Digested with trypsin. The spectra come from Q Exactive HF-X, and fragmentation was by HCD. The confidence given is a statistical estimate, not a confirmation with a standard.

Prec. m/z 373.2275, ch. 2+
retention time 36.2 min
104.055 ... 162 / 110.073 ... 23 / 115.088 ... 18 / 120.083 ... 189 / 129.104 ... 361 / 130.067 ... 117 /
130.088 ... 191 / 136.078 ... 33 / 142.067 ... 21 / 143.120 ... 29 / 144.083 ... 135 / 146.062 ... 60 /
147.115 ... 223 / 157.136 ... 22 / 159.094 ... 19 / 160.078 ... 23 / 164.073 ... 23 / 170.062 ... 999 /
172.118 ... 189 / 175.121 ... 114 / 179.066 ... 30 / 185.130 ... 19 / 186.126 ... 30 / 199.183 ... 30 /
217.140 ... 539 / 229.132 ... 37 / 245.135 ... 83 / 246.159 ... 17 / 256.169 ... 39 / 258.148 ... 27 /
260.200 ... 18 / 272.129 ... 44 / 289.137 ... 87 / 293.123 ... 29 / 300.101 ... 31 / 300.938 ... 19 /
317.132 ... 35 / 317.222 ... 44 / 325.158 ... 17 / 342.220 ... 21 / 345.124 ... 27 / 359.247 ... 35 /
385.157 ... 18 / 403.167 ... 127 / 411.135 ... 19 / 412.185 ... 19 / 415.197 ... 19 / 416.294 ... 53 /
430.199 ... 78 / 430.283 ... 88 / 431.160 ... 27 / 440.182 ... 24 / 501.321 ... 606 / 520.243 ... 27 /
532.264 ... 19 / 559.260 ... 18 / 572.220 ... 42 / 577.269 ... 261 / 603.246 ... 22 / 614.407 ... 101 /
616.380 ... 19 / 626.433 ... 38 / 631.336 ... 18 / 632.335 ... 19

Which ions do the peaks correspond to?
y1 +R 175.121, y2 +A 246.159, y3 +I 359.247, y4 +A 430.283, y5 +A 501.321, y6 +I 614.407, b2 +MI 245.135, y2-NH3 229.132, y3-NH3 342.220, a2 217.140, internal IAA 256.169, immonium M 104.055

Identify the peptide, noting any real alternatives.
{"MIAAIAR": 0.99}

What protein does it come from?
HD domain-containing protein (KII88_07320, A0AB35G0S0, Leuconostoc gelidum), residues 392 to 398 (not unique: other genes encoding it, 1).

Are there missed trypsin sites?
No missed sites.